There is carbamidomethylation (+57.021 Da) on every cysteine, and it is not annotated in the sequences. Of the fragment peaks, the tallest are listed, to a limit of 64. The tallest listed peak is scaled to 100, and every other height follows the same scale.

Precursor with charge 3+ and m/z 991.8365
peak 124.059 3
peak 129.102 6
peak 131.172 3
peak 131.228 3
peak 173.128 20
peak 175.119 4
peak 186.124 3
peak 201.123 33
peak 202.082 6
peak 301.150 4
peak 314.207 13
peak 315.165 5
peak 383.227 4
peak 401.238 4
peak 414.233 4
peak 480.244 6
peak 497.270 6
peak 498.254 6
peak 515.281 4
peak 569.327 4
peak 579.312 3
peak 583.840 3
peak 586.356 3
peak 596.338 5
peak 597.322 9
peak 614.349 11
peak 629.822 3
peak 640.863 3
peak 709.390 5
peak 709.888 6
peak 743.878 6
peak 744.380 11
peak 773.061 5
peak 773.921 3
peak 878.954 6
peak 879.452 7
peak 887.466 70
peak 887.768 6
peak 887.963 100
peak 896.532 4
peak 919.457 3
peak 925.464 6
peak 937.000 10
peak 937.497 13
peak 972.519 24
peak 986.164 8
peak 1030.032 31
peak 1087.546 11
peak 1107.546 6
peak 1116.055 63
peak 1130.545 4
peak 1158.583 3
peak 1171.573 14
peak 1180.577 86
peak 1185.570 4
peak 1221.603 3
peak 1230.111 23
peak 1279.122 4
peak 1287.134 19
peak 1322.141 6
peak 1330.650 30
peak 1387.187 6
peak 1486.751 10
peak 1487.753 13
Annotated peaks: 175.119 y1, 896.532 y8, 583.840 y10++, 640.863 y11++, 709.390 y12++, 887.466 y15++, 937.000 y16++, 972.519 y17++, 1030.032 y18++, 1087.546 y19++, 1116.055 y20++, 1180.577 y21++, 1230.111 y22++, 1287.134 y23++, 1330.650 y24++, 1387.187 y25++, 201.123 b2, 314.207 b3, 401.238 b4, 515.281 b5, 614.349 b6, 878.954 y15-NH3++, 1107.546 y20-NH3++, 1171.573 y21-H2O++, 1221.603 y22-NH3++, 1322.141 y24-NH3++, 383.227 b4-H2O, 497.270 b5-H2O, 498.254 b5-NH3, 596.338 b6-H2O, 597.322 b6-NH3, 173.128 a2, 586.356 a6, 986.164 parent-NH3+++, 186.124 KG internal, 202.082 SN internal, 301.150 SNV internal, 315.165 LSN internal, 414.233 LSNV internal, 709.888 y12++ M+1, 879.452 y15-NH3++ M+1, 887.963 y15++ M+1, 937.497 y16++ M+1
Ranked matches:
#1 SLLSNVEGDN[Deamidated]AVPMQHNNRPTQPLKGR (0.95)
Mods: deamidation on N10; Calculated monoisotopic mass: 2972.4887 Da; Mass error: -0.3 ppm; Backbone bonds with an ion: 16 of 26; Protein match: Carbonic anhydrase 1 (CA1, P00915); Protein positions: 229-255

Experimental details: The biological source of the sample is Homo sapiens. The sample was digested using trypsin. Which instrument and fragmentation? Q Exactive and HCD.